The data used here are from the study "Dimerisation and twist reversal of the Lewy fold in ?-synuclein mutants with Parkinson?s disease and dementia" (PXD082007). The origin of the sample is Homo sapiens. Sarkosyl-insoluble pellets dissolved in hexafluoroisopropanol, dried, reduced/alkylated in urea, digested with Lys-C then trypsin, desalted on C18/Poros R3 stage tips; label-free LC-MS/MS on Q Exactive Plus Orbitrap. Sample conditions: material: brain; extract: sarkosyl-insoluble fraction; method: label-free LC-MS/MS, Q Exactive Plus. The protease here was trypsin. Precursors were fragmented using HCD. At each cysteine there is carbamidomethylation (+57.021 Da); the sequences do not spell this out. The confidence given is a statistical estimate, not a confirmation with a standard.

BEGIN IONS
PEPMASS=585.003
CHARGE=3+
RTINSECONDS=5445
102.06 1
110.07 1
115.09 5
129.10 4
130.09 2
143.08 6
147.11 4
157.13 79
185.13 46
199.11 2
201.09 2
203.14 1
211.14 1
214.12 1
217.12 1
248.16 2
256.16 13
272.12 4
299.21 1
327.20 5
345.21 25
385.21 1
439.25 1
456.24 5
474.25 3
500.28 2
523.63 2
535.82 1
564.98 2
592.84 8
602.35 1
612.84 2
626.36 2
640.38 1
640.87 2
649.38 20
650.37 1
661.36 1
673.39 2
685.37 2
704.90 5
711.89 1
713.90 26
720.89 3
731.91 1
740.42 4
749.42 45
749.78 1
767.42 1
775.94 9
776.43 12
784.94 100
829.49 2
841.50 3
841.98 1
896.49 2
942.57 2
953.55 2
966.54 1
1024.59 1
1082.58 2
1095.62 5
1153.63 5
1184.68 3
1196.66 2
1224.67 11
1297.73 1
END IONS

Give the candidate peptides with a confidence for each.
ALAAELNQLRAKEPTK
Estimated probability: 99%

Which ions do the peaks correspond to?
147.11	y(1)
248.16	y(2)
345.21	y(3)
474.25	y(4)
602.35	y(5)
673.39	y(6)
829.49	y(7)
942.57	y(8)
535.82	y(9)++
592.84	y(10)++
649.38	y(11)++
713.90	y(12)++
749.42	y(13)++
784.94	y(14)++
523.63	y(14)+++
185.13	b(2)
256.16	b(3)
327.20	b(4)
456.24	b(5)
640.38	b(12)++
704.90	b(13)++
129.10	y(1)-H2O
130.09	y(1)-NH3
640.87	y(11)-NH3++
740.42	y(13)-H2O++
775.94	y(14)-H2O++
776.43	y(14)-NH3++
157.13	a(2)
299.21	a(4)
115.09	internal AA-CO
143.08	internal AA
199.11	internal PT
201.09	internal AE
272.12	internal AAE
385.21	internal LAAE
102.06	immonium E